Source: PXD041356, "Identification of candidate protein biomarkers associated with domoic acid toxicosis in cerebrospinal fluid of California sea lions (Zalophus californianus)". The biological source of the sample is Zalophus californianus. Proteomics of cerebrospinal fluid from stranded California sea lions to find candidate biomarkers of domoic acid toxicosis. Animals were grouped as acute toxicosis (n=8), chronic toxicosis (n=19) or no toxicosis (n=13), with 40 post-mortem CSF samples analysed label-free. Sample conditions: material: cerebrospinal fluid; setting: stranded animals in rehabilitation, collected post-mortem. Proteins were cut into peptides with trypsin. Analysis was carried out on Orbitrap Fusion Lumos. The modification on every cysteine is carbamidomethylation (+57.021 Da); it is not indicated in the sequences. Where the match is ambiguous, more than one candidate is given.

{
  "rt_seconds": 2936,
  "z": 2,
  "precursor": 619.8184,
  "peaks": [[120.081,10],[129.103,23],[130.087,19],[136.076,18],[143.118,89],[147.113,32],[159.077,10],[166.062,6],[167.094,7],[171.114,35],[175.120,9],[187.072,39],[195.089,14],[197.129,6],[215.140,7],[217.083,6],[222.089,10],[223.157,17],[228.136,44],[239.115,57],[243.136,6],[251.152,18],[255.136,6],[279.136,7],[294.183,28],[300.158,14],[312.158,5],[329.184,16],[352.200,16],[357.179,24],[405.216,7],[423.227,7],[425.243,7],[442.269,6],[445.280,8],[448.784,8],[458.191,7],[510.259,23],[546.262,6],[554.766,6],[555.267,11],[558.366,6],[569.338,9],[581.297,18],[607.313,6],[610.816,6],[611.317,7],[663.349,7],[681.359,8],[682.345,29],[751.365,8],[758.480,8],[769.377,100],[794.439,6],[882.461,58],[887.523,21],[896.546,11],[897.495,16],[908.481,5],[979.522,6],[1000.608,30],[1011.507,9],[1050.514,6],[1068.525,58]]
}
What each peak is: 120.081 (immonium F) | 129.103 (y1-H2O) | 130.087 (y1-NH3) | 143.118 (a2) | 147.113 (y1) | 159.077 (int(AS)) | 171.114 (b2) | 187.072 (int(GE)) | 215.140 (int(EI-CO)) | 217.083 (int(SE)) | 228.136 (b3) | 243.136 (int(EI)) | 294.183 (y2) | 300.158 (int(LGE)) | 329.184 (a4) | 357.179 (b4) | 405.216 (y3-H2O) | 423.227 (y3) | 510.259 (y4) | 581.297 (y5) | 610.816 (precursor-H2O(2+)) | 611.317 (precursor-H2O(2+)+i) | 682.345 (y6) | 751.365 (y7-H2O) | 769.377 (y7) | 882.461 (y8) | 1011.507 (y9) | 1050.514 (y10-H2O) | 1068.525 (y10)
Call: GLGEISTASEFK (secure, 99%)
Modified residues: none; Chemical formula: C54H87N13O20; Precursor mass error: +2.6 ppm; Intensity explained: 65%; Bond coverage: 10 of 11; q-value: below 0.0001; Taxon: Zalophus californianus; Observed mass: 1237.622 Da; Order not fixed by the main ion series: G1-L2
Looks chimeric with: THIETVINALK, charge 2, m/z 619.86; its peaks: 239.115 (b2) | 352.200 (b3) | 445.280 (y4) | 558.366 (y5) | 681.359 (b6) | 758.480 (y7) | 887.523 (y8) | 979.522 (b9) | 1000.608 (y9)